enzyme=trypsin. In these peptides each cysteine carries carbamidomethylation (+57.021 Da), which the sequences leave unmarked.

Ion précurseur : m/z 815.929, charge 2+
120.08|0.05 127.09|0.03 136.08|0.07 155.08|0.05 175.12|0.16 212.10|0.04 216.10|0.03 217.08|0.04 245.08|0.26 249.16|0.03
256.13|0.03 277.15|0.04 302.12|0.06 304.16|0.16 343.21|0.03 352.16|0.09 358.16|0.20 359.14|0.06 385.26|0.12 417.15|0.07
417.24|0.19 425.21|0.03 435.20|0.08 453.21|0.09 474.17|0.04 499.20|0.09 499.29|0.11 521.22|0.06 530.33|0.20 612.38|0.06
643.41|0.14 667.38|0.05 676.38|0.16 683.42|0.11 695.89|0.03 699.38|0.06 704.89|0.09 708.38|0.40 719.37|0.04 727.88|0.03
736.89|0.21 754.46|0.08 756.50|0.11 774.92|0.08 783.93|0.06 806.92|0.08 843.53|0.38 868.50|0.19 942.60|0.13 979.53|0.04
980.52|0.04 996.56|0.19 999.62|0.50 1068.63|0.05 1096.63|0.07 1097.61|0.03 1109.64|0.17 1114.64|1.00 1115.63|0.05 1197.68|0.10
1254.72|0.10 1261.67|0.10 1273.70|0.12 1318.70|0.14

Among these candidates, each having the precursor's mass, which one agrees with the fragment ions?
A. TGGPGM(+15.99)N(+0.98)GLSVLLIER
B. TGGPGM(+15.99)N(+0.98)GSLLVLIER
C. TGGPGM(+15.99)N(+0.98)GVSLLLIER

Candidate C. In terms of matched b and y ions, the counts are 13 for A, 12 for B and 15 for C.

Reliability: confident, 99%
Labelled peaks:
127.09 internal GP-CO
155.08 internal GP
175.12 y1
212.10 internal GGP
216.10 b3
302.12 internal PGM(+15.99)
304.16 y2
352.16 b5-H2O
359.14 internal GPGM(+15.99)
417.15 internal PGM(+15.99)N(+0.98)
417.24 y3
453.21 b6-CH4SO
474.17 internal PGM(+15.99)N(+0.98)G
499.20 b6-H2O
530.33 y4
643.41 y5
676.38 y13-CH4SO^2
699.38 y13-H2O^2
704.89 y14-CH4SO^2
708.38 y13^2
727.88 y14-H2O^2
736.89 y14^2
756.50 y6
783.93 precursor-CH4SO^2
806.92 precursor-H2O^2
843.53 y7
942.60 y8
999.62 y9
1096.63 y10-H2O
1097.61 y10-NH3
1114.64 y10
1197.68 y11-CH4SO
1261.67 y11
1318.70 y12